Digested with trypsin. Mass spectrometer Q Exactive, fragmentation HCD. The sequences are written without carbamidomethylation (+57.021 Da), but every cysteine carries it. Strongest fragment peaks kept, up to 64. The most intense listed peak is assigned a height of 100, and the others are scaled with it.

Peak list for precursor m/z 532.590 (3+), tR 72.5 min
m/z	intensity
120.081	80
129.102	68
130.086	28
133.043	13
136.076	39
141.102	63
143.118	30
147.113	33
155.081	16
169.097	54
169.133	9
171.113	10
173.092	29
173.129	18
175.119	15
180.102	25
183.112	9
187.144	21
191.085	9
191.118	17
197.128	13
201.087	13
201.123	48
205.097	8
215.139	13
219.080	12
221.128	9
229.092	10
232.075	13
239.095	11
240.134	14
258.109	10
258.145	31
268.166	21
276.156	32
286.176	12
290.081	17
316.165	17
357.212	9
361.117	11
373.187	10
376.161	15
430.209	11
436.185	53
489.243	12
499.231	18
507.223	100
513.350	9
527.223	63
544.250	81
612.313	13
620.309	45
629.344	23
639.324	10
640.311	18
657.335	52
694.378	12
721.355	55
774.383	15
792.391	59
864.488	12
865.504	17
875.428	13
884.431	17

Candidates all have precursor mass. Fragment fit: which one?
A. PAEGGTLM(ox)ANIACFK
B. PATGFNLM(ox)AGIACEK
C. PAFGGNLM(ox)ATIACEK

The answer is PAFGGNLM(ox)ATIACEK, option C.

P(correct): 99%
Peak identities: 147.113 = y1, 276.156 = y2, 436.185 = y3, 507.223 = y4, 620.309 = y5, 721.355 = y6, 792.391 = y7, 169.097 = b2, 316.165 = b3, 373.187 = b4, 430.209 = b5, 544.250 = b6, 657.335 = b7, 129.102 = y1-H2O, 130.086 = y1-NH3, 258.145 = y2-H2O, 774.383 = y7-H2O, 875.428 = y8-CH4SO, 527.223 = b6-NH3, 639.324 = b7-H2O, 640.311 = b7-NH3, 141.102 = a2, 629.344 = a7, 155.081 = internal-AT-H2O, 173.092 = internal-AT, 187.144 = internal-TI-CO, 191.085 = internal-M(ox)A-CO, 197.128 = internal-TI-H2O, 205.097 = internal-FG, 215.139 = internal-TI, 219.080 = internal-M(ox)A, 229.092 = internal-GGN, 232.075 = internal-AC, 268.166 = internal-ATI-H2O, 286.176 = internal-ATI, 290.081 = internal-CE, 357.212 = internal-ATIA, 361.117 = internal-ACE, 376.161 = internal-FGGN, 120.081 = F immonium, 133.043 = C(cam) immonium